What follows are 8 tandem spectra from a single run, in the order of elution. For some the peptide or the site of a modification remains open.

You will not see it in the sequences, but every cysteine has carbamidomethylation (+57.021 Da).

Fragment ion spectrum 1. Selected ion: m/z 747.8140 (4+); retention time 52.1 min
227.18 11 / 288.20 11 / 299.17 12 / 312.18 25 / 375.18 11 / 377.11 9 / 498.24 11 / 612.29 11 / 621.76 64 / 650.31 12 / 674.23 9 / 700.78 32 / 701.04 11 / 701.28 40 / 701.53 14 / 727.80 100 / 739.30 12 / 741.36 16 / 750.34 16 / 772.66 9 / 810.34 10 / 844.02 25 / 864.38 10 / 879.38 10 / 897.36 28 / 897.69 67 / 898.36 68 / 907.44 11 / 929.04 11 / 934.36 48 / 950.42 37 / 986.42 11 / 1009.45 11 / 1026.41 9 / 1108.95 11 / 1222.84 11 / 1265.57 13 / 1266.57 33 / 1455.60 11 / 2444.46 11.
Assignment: GIQCTDVDECKEVPDACFN(+0.98)HNGEHR
Match confidence: 0.70
Alternative assignments: GIQCTDVDECKEVPDACFNHN(+0.98)GEHR (0.20)
Too few site-determining ions to place the modification firmly.
Organism: Homo sapiens
Fragment annotation (top candidate):
227.18 11 <none> / 288.20 11 <none> / 299.17 12 <b3> / 312.18 25 <y2> / 375.18 11 <y6(2+)> / 377.11 9 <int(CTD)> / 498.24 11 <y4> / 612.29 11 <y5> / 621.76 64 <y10(2+)> / 650.31 12 <none> / 674.23 9 <none> / 700.78 32 <none> / 701.04 11 <none> / 701.28 40 <none> / 701.53 14 <none> / 727.80 100 <y12(2+)> / 739.30 12 <none> / 741.36 16 <none> / 750.34 16 <none> / 772.66 9 <none> / 810.34 10 <y20(3+)> / 844.02 25 <y21(3+)> / 864.38 10 <y7> / 879.38 10 <none> / 897.36 28 <y22(3+)> / 897.69 67 <y22(3+) isotope> / 898.36 68 <none> / 907.44 11 <none> / 929.04 11 <none> / 934.36 48 <none> / 950.42 37 <none> / 986.42 11 <none> / 1009.45 11 <none> / 1026.41 9 <none> / 1108.95 11 <none> / 1222.84 11 <none> / 1265.57 13 <none> / 1266.57 33 <none> / 1455.60 11 <none> / 2444.46 11 <none>.

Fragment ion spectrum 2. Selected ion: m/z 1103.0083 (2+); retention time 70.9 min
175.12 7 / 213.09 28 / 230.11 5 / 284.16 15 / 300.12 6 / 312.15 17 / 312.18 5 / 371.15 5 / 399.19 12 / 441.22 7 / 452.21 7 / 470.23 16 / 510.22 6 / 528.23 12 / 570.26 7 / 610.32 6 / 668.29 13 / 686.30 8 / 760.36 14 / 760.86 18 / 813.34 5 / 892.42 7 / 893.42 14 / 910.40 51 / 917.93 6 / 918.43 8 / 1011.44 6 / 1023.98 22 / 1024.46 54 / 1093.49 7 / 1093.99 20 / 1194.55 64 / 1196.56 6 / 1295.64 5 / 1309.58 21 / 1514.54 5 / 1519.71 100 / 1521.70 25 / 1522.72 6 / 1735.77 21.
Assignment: ASPDVSEPIDGLNPNEEEHR
Match confidence: 0.99
Formula: C91H141N27O37 | Organism: Homo sapiens
Fragment annotation:
175.12 7 <y1> / 213.09 28 <int(PD)> / 230.11 5 <none> / 284.16 15 <none> / 300.12 6 <int(SPD)> / 312.15 17 <int(PDV)> / 312.18 5 <y2> / 371.15 5 <b4> / 399.19 12 <int(SPDV)> / 441.22 7 <y3> / 452.21 7 <b5-H2O> / 470.23 16 <b5> / 510.22 6 <none> / 528.23 12 <int(PDVSE)> / 570.26 7 <y4> / 610.32 6 <int(PIDGLN)> / 668.29 13 <b7-H2O> / 686.30 8 <b7> / 760.36 14 <y13(2+)> / 760.86 18 <y13(2+) isotope> / 813.34 5 <y6> / 892.42 7 <none> / 893.42 14 <none> / 910.40 51 <y7> / 917.93 6 <y16(2+)> / 918.43 8 <y16(2+) isotope> / 1011.44 6 <b10> / 1023.98 22 <y18(2+)> / 1024.46 54 <y8> / 1093.49 7 <none> / 1093.99 20 <p-H2O(2+)> / 1194.55 64 <y10> / 1196.56 6 <none> / 1295.64 5 <b13> / 1309.58 21 <y11> / 1514.54 5 <none> / 1519.71 100 <y13> / 1521.70 25 <none> / 1522.72 6 <none> / 1735.77 21 <y15>.

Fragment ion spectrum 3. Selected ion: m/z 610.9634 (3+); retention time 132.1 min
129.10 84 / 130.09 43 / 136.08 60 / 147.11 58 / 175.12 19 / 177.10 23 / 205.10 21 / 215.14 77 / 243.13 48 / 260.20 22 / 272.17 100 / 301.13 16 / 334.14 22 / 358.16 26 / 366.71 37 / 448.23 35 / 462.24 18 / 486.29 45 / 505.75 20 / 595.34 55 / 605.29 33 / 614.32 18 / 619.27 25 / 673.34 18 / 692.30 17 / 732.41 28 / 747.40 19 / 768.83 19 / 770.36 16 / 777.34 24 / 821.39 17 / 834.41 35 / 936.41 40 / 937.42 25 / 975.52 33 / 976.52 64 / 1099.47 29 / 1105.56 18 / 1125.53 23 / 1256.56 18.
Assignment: KGFELMDDYHFTSIK
Match confidence: 0.99
Formula: C84H123N19O25S | Organism: Homo sapiens
Fragment annotation:
129.10 84 <y1-H2O> / 130.09 43 <y1-NH3> / 136.08 60 <imm. Y> / 147.11 58 <y1> / 175.12 19 <none> / 177.10 23 <int(GF-CO)> / 205.10 21 <int(GF)> / 215.14 77 <int(EL-CO)> / 243.13 48 <int(EL)> / 260.20 22 <y2> / 272.17 100 <none> / 301.13 16 <int(YH)> / 334.14 22 <int(GFE)> / 358.16 26 <none> / 366.71 37 <y6(2+)> / 448.23 35 <y7(2+)> / 462.24 18 <b4> / 486.29 45 <none> / 505.75 20 <y8(2+)> / 595.34 55 <y5> / 605.29 33 <p-NH3(3+)> / 614.32 18 <none> / 619.27 25 <none> / 673.34 18 <none> / 692.30 17 <b11(2+)> / 732.41 28 <y6> / 747.40 19 <none> / 768.83 19 <none> / 770.36 16 <none> / 777.34 24 <b13-H2O(2+)> / 821.39 17 <b7> / 834.41 35 <none> / 936.41 40 <b8> / 937.42 25 <none> / 975.52 33 <none> / 976.52 64 <none> / 1099.47 29 <b9> / 1105.56 18 <none> / 1125.53 23 <y9> / 1256.56 18 <y10>.

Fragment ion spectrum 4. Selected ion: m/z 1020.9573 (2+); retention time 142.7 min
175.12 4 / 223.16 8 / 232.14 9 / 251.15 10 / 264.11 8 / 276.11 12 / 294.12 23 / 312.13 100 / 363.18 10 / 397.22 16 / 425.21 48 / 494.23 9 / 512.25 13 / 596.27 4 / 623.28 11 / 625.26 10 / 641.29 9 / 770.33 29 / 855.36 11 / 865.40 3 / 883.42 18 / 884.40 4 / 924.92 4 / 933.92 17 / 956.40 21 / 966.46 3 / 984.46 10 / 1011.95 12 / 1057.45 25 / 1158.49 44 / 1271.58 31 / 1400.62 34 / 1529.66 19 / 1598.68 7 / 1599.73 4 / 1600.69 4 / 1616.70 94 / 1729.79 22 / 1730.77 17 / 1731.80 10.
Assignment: SSHISEELTTTTEMMMGR
Match confidence: 0.99
Formula: C81H137N23O32S3 | Organism: Homo sapiens
Fragment annotation:
175.12 4 <y1> / 223.16 8 <int(HI-CO)> / 232.14 9 <y2> / 251.15 10 <int(HI)> / 264.11 8 <none> / 276.11 12 <none> / 294.12 23 <b3-H2O> / 312.13 100 <b3> / 363.18 10 <y3> / 397.22 16 <a4> / 425.21 48 <b4> / 494.23 9 <none> / 512.25 13 <b5> / 596.27 4 <none> / 623.28 11 <b6-H2O> / 625.26 10 <y5> / 641.29 9 <b6> / 770.33 29 <b7> / 855.36 11 <y7> / 865.40 3 <y15(2+)> / 883.42 18 <b8> / 884.40 4 <none> / 924.92 4 <y16-H2O(2+)> / 933.92 17 <y16(2+)> / 956.40 21 <y8> / 966.46 3 <b9-H2O> / 984.46 10 <b9> / 1011.95 12 <p-H2O(2+)> / 1057.45 25 <y9> / 1158.49 44 <y10> / 1271.58 31 <y11> / 1400.62 34 <y12> / 1529.66 19 <y13> / 1598.68 7 <y14-H2O> / 1599.73 4 <none> / 1600.69 4 <none> / 1616.70 94 <y14> / 1729.79 22 <y15> / 1730.77 17 <none> / 1731.80 10 <none>.

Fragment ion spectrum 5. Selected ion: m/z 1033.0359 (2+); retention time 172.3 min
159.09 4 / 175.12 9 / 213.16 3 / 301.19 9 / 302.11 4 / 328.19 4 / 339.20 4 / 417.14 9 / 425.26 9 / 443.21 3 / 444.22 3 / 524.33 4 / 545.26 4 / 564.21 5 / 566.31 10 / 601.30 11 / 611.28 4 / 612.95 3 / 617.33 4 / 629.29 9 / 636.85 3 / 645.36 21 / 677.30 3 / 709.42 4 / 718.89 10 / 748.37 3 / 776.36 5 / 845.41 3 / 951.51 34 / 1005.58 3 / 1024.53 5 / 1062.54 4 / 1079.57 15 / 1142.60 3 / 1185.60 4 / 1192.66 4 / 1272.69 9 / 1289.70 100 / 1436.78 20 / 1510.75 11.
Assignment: VLDDWFPLQGGQGQVHLR
Match confidence: 0.99
Formula: C94H141N27O26 | Organism: Homo sapiens
Fragment annotation:
159.09 4 <imm. W> / 175.12 9 <y1> / 213.16 3 <b2> / 301.19 9 <none> / 302.11 4 <int(DW)> / 328.19 4 <b3> / 339.20 4 <int(PLQ)> / 417.14 9 <int(DDW)> / 425.26 9 <y3> / 443.21 3 <b4> / 444.22 3 <none> / 524.33 4 <y4> / 545.26 4 <none> / 564.21 5 <int(DDWF)> / 566.31 10 <none> / 601.30 11 <a5> / 611.28 4 <b5-H2O> / 612.95 3 <none> / 617.33 4 <none> / 629.29 9 <b5> / 636.85 3 <y12-NH3(2+)> / 645.36 21 <y12(2+)> / 677.30 3 <none> / 709.42 4 <y6> / 718.89 10 <y13(2+)> / 748.37 3 <none> / 776.36 5 <b6> / 845.41 3 <none> / 951.51 34 <y9> / 1005.58 3 <none> / 1024.53 5 <p-NH3(2+)> / 1062.54 4 <y10-NH3> / 1079.57 15 <y10> / 1142.60 3 <none> / 1185.60 4 <none> / 1192.66 4 <y11> / 1272.69 9 <y12-NH3> / 1289.70 100 <y12> / 1436.78 20 <y13> / 1510.75 11 <none>.

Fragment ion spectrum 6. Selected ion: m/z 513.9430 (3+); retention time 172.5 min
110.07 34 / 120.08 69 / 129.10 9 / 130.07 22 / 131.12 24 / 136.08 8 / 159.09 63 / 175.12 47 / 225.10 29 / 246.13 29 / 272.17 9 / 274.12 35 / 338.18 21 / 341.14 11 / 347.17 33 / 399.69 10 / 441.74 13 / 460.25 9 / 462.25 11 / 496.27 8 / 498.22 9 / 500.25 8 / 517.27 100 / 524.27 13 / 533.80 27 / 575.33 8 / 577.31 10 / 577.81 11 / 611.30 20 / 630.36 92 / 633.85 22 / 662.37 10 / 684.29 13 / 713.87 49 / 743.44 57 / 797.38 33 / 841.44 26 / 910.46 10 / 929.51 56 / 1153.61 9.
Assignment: ICISHWILGIGDR
Match confidence: 0.99
Formula: C69H110N20O18S | Organism: Homo sapiens
Fragment annotation:
110.07 34 <imm. H> / 120.08 69 <none> / 129.10 9 <none> / 130.07 22 <none> / 131.12 24 <none> / 136.08 8 <none> / 159.09 63 <imm. W> / 175.12 47 <y1> / 225.10 29 <int(SH)> / 246.13 29 <a2> / 272.17 9 <none> / 274.12 35 <b2> / 338.18 21 <int(ISH)> / 341.14 11 <none> / 347.17 33 <y3> / 399.69 10 <none> / 441.74 13 <none> / 460.25 9 <y4> / 462.25 11 <none> / 496.27 8 <none> / 498.22 9 <int(CISH)> / 500.25 8 <y5-NH3> / 517.27 100 <y5> / 524.27 13 <none> / 533.80 27 <y9(2+)> / 575.33 8 <none> / 577.31 10 <y10(2+)> / 577.81 11 <y10(2+) isotope> / 611.30 20 <b5> / 630.36 92 <y6> / 633.85 22 <y11(2+)> / 662.37 10 <none> / 684.29 13 <none> / 713.87 49 <y12(2+)> / 743.44 57 <y7> / 797.38 33 <b6> / 841.44 26 <none> / 910.46 10 <b7> / 929.51 56 <y8> / 1153.61 9 <y10>.

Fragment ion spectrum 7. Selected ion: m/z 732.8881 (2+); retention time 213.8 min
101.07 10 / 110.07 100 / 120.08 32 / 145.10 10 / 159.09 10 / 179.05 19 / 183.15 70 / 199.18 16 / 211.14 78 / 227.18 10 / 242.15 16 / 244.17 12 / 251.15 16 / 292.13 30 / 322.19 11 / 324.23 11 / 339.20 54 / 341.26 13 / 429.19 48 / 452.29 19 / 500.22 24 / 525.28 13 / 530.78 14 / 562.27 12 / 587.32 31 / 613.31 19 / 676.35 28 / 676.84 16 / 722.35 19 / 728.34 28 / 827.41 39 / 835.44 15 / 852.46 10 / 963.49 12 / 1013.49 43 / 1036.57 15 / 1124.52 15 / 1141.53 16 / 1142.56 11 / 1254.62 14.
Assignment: LPLQWVDIAHLC
Match confidence: 0.99
Formula: C68H105N17O17S | Organism: Homo sapiens
Fragment annotation:
101.07 10 <imm. Q> / 110.07 100 <imm. H> / 120.08 32 <none> / 145.10 10 <none> / 159.09 10 <imm. W> / 179.05 19 <y1> / 183.15 70 <a2> / 199.18 16 <none> / 211.14 78 <b2> / 227.18 10 <none> / 242.15 16 <int(LQ)> / 244.17 12 <none> / 251.15 16 <int(HL)> / 292.13 30 <y2> / 322.19 11 <int(IAH)> / 324.23 11 <b3> / 339.20 54 <int(PLQ)> / 341.26 13 <none> / 429.19 48 <y3> / 452.29 19 <b4> / 500.22 24 <y4> / 525.28 13 <int(PLQW)> / 530.78 14 <none> / 562.27 12 <y9-H2O(2+)> / 587.32 31 <b10(2+)> / 613.31 19 <y5> / 676.35 28 <y11(2+)> / 676.84 16 <none> / 722.35 19 <none> / 728.34 28 <y6> / 827.41 39 <y7> / 835.44 15 <b7-NH3> / 852.46 10 <b7> / 963.49 12 <none> / 1013.49 43 <y8> / 1036.57 15 <b9> / 1124.52 15 <y9-NH3> / 1141.53 16 <y9> / 1142.56 11 <none> / 1254.62 14 <y10>.

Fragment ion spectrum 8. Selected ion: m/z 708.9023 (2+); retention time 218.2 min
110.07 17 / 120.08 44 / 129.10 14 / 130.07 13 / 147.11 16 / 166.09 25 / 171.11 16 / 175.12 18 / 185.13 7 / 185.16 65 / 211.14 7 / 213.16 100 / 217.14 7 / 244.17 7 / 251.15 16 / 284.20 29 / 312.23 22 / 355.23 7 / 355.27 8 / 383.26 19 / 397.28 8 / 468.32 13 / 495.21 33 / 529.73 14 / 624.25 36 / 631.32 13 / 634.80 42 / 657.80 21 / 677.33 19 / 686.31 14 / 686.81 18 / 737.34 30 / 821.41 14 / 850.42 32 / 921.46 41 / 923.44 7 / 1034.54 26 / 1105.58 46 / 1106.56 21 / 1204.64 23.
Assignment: VLVALALIECGMK
Match confidence: 0.99
Formula: C63H113N15O17S2 | Organism: Homo sapiens
Fragment annotation:
110.07 17 <none> / 120.08 44 <none> / 129.10 14 <y1-H2O> / 130.07 13 <none> / 147.11 16 <y1> / 166.09 25 <none> / 171.11 16 <int(VA)> / 175.12 18 <none> / 185.13 7 <int(AL)> / 185.16 65 <a2> / 211.14 7 <none> / 213.16 100 <b2> / 217.14 7 <none> / 244.17 7 <none> / 251.15 16 <none> / 284.20 29 <int(LVA)> / 312.23 22 <b3> / 355.23 7 <int(VALA)> / 355.27 8 <a4> / 383.26 19 <b4> / 397.28 8 <int(LVAL)> / 468.32 13 <none> / 495.21 33 <y4> / 529.73 14 <none> / 624.25 36 <y5> / 631.32 13 <none> / 634.80 42 <none> / 657.80 21 <none> / 677.33 19 <none> / 686.31 14 <none> / 686.81 18 <none> / 737.34 30 <y6> / 821.41 14 <none> / 850.42 32 <y7> / 921.46 41 <y8> / 923.44 7 <none> / 1034.54 26 <y9> / 1105.58 46 <y10> / 1106.56 21 <none> / 1204.64 23 <y11>.

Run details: The sample analysed here came from Homo sapiens. Experimental condition: material: peripheral blood mononuclear cell nuclear extract; treatment: none (nuclear proteome); extract: nuclear extract, FASP digest; method: label-free, SAX fractionation; fraction: SAX pH 4. Fragmentation method: HCD.